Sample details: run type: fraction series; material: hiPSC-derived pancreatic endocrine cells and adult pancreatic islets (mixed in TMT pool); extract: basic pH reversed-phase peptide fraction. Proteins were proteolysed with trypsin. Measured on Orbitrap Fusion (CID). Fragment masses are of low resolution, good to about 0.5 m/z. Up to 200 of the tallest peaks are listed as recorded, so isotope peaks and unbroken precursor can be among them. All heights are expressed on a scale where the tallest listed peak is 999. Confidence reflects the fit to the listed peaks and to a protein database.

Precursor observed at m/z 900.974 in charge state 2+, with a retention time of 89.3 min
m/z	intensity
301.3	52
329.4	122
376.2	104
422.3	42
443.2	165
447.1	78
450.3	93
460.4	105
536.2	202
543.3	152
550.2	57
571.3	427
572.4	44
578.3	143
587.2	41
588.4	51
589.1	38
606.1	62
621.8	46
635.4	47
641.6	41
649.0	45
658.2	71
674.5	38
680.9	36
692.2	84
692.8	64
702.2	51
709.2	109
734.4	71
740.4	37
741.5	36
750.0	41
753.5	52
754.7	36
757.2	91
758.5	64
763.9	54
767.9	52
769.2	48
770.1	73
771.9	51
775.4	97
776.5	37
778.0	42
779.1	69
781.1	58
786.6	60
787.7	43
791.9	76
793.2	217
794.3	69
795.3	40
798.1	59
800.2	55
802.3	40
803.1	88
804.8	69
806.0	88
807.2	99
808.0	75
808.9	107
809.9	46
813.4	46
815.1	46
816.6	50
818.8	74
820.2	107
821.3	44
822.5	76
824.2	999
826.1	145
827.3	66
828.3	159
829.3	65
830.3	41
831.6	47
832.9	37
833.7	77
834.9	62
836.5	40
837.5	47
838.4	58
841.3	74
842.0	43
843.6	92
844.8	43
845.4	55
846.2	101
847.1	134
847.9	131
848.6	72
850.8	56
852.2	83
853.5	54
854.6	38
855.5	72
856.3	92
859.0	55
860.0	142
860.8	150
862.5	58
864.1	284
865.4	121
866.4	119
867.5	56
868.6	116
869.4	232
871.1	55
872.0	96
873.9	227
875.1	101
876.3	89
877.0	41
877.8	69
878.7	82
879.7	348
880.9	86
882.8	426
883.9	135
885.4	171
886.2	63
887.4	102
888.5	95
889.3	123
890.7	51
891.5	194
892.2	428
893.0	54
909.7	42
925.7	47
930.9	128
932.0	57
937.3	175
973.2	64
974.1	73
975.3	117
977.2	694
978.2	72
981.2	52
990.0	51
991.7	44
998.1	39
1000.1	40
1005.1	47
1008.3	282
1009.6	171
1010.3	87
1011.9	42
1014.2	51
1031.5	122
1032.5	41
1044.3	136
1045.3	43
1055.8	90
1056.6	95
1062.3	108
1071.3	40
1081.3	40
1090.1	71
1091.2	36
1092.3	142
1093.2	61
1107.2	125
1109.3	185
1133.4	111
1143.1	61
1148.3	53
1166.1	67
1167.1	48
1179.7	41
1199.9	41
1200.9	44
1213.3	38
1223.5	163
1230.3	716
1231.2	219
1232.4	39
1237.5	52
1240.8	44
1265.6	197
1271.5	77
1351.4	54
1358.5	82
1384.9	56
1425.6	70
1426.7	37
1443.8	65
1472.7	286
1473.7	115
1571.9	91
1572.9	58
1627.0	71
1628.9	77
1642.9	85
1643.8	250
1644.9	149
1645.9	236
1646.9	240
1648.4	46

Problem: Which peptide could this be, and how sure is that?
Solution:
1) (+229.16)-GYQMDLATGVC(+57.02)K(+229.16) 99%

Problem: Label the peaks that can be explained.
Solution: 376.2 is y1 | 450.3 is b2 | 536.2 is y2 | 550.2 is a3 | 578.3 is b3 | 692.2 is y4 or b4-NH3 | 709.2 is b4 | 793.2 is y5 | 794.3 is y5 isotope | 807.2 is b5-NH3 | 824.2 is b5 | 864.1 is y6 | 892.2 is parent-H2O++ | 937.3 is b6 | 977.2 is y7 | 978.2 is y7 isotope | 1008.3 is b7 | 1092.3 is y8 or b8-NH3 | 1109.3 is b8 | 1148.3 is b9-H2O | 1223.5 is y9 | 1265.6 is b10 | 1351.4 is y10 | 1425.6 is b11 | 1426.7 is b11 isotope

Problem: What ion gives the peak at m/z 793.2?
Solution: The signal at m/z 793.2 corresponds to y5, namely the last 5 residues (TGVCK), charge 1+.

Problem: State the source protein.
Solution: Very low-density lipoprotein receptor (VLDLR, P98155), residues 424 to 435.

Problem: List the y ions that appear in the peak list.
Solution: y1, y2, y5, y6, y7, y9 and y10.

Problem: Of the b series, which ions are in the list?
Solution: b2, b3, b4, b5, b6, b7, b8, b10 and b11.